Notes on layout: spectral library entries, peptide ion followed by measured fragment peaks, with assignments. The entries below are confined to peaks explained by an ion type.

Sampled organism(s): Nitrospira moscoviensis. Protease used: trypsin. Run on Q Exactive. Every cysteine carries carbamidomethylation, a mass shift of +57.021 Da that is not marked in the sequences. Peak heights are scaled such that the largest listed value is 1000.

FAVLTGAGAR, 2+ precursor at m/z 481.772
72.08:556 (imm. V)
86.10:189 (imm. L/I)
112.09:38 (imm. R-17)
120.08:907 (imm. F)
143.12:41 (int. AV-28)
158.09:57 (y1-17)
171.11:47 (int. AV)
175.12:146 (y1)
185.16:185 (int. VL-28)
191.12:615 (a2)
213.16:75 (int. VL)
215.14:41 (int. LT)
219.11:1000 (b2)
229.13:41 (y2-17)
286.15:65 (y3-17)
303.18:49 (y3)
314.18:50 (y7-18^2)
318.18:199 (b3)
363.71:33 (y8-18^2)
374.21:52 (y4)
414.21:34 (y5-17)
431.23:340 (y5)
514.27:25 (y6-18)
515.25:32 (y6-17)
532.28:693 (y6)
627.36:50 (y7-18)
628.34:26 (y7-17)
645.36:566 (y7)
744.43:342 (y8)
815.47:91 (y9)
Probability: 0.99

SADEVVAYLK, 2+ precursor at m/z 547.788
84.08:99 (imm. K-17)
86.10:174 (imm. L/I)
88.04:44 (imm. D)
102.06:73 (imm. E)
129.10:169 (y1-18)
130.09:94 (y1-17)
131.08:1000 (a2)
136.08:189 (imm. Y)
147.11:247 (y1)
159.08:540 (b2)
187.07:46 (int. AD)
217.08:103 (int. DE-28)
235.11:62 (int. AY)
245.08:250 (int. DE)
260.20:144 (y2)
270.18:46 (int. VVA)
274.10:191 (b3)
334.17:86 (int. VAY)
344.14:117 (int. DEV)
403.14:51 (b4)
423.26:142 (y3)
443.21:59 (int. DEVV)
494.30:172 (y4)
593.36:184 (y5)
692.43:109 (y6)
821.48:52 (y7)
936.50:113 (y8)
Probability: 0.99

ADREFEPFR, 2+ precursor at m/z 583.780
112.09:216 (imm. R-17)
120.08:208 (imm. F)
158.09:157 (y1-17)
159.08:127 (a2)
175.12:1000 (y1)
187.07:128 (b2)
217.13:96 (int. PF-28)
245.13:78 (int. PF)
305.16:109 (y2-17)
343.17:109 (b3)
402.21:239 (y3-17)
419.24:707 (y3)
455.19:104 (b4-17)
482.24:172 (y7-17^2)
490.75:745 (y7^2)
539.75:72 (y8-17^2)
548.28:97 (y4)
619.28:106 (b5)
695.35:230 (y5)
720.32:216 (a6)
748.32:598 (b6)
806.38:88 (y6-18)
824.39:232 (y6)
Probability: 0.99